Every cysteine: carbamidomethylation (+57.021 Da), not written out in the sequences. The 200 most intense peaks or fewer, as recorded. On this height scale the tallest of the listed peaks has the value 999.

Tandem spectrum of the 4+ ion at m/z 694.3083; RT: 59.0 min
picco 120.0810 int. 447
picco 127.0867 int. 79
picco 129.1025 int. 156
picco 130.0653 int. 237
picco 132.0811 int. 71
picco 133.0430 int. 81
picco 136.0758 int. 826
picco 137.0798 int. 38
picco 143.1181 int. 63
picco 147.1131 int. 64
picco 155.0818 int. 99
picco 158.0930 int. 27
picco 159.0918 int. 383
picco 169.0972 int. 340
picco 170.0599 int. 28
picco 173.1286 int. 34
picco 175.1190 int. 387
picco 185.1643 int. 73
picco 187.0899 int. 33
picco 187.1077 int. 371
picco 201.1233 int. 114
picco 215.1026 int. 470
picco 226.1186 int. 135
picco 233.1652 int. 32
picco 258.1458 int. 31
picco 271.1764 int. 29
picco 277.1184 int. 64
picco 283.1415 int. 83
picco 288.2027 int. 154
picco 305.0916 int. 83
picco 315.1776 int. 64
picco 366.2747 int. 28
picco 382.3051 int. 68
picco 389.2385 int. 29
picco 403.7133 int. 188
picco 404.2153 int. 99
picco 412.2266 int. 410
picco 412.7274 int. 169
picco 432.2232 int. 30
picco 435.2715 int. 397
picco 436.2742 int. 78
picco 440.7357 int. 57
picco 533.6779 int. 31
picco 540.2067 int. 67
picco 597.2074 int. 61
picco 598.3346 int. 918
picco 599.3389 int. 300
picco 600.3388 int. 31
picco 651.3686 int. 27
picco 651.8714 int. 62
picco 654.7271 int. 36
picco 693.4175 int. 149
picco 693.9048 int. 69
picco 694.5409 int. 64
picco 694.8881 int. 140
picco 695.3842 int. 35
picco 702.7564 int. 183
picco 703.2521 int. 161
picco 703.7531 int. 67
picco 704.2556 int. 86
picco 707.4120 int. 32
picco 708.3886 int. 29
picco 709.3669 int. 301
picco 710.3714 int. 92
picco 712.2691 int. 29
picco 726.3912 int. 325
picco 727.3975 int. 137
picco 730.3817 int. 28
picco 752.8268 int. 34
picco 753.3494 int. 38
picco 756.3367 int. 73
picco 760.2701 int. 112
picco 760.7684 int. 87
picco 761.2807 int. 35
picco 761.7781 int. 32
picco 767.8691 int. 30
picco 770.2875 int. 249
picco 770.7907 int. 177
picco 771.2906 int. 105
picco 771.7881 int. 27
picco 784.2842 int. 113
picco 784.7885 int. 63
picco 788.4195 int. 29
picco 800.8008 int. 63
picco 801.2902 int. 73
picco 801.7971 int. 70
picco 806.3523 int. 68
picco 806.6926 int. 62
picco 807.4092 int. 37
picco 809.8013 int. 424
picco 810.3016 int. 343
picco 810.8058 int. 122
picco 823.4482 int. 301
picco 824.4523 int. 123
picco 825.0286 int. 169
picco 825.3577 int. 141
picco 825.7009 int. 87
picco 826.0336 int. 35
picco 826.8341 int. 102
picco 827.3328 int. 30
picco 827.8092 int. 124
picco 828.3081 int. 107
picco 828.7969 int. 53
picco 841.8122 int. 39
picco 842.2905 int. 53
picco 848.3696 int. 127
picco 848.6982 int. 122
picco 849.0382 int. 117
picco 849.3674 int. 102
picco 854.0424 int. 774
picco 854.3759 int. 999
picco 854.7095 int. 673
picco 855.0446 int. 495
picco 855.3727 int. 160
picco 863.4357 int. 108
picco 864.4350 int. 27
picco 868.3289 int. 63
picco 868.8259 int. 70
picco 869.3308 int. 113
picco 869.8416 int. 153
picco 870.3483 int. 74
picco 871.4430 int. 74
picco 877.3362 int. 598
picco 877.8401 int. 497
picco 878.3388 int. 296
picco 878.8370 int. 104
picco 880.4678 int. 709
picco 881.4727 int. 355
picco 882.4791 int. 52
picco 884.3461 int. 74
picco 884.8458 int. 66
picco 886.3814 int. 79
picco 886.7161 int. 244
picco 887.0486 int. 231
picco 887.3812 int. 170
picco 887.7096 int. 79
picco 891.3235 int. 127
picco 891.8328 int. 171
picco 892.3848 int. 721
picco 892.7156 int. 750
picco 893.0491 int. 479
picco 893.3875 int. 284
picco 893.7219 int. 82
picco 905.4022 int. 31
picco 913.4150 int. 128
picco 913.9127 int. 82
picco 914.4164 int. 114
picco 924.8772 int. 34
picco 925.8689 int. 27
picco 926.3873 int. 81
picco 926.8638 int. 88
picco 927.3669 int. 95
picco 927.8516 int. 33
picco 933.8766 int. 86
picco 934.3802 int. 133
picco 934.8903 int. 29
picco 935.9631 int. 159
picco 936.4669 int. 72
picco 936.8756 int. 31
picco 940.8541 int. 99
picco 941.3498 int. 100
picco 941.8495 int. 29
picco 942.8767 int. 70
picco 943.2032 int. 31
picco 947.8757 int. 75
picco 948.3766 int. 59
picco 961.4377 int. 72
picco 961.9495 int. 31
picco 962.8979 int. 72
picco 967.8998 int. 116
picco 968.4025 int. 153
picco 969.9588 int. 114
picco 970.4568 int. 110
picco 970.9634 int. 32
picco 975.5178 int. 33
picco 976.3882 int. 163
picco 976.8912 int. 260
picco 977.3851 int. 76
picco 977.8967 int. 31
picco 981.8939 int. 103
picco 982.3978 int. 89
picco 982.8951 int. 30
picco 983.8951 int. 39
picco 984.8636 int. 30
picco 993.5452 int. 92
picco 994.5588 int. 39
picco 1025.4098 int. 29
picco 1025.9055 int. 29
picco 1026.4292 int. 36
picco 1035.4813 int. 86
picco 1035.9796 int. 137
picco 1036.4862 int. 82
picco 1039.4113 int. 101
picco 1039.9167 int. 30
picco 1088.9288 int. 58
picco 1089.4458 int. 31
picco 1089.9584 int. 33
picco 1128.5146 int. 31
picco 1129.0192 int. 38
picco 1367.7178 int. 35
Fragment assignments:
F immonium: 120.0810
internal GP-CO: 127.0867
C(cam) immonium: 133.0430
Y immonium: 136.0758
Y immonium isotope: 137.0798
internal GP: 155.0818
y_1-NH3: 158.0930
W immonium: 159.0918
y_1: 175.1190
a_2: 187.1077
b_2: 215.1026
internal QP: 226.1186
y_2-NH3: 271.1764
internal GPQ: 283.1415
y_2: 288.2027
internal SGC: 305.0916
y_6-NH3 2+: 403.7133
y_6-NH3 2+ isotope: 404.2153
y_6 2+: 412.2266
y_6 2+ isotope: 412.7274
y_7-NH3 2+: 432.2232
y_3: 435.2715
y_3 isotope: 436.2742
y_7 2+: 440.7357
y_4: 598.3346
y_4 isotope: 599.3389
y_4 2nd isotope: 600.3388
y_5-NH3: 709.3669
y_5-NH3 isotope: 710.3714
y_5: 726.3912
y_5 isotope: 727.3975
y_6: 823.4482
y_6 isotope: 824.4523
y_7-NH3: 863.4357
y_7-NH3 isotope: 864.4350
y_7: 880.4678
y_7 isotope: 881.4727
y_7 2nd isotope: 882.4791
y_14 2+: 913.4150
y_14 2+ isotope: 913.9127
y_14 2+ 2nd isotope: 914.4164
y_15-NH3 2+: 961.4377
y_15 2+: 969.9588
y_15 2+ isotope: 970.4568
y_15 2+ 2nd isotope: 970.9634
y_8: 993.5452
y_16 2+: 1035.4813
y_16 2+ isotope: 1035.9796
y_16 2+ 2nd isotope: 1036.4862
y_17 2+: 1128.5146
y_17 2+ isotope: 1129.0192
y_11: 1367.7178
Peptide candidates:
#1 VDSGCWMIYEQPNYLGPQYFLR plus a calcium ion in place of two protons (+37.947 Da), site not determined, 0.90
Organism: Bos taurus
Neutral mass: 2773.204 Da

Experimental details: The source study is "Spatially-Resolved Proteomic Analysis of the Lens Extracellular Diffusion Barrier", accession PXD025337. Taxon: Bos taurus. Recorded for this sample: material: lens cortex (laser capture microdissected). The sample was digested using trypsin. Instrument: Q Exactive Plus; fragmentation: HCD.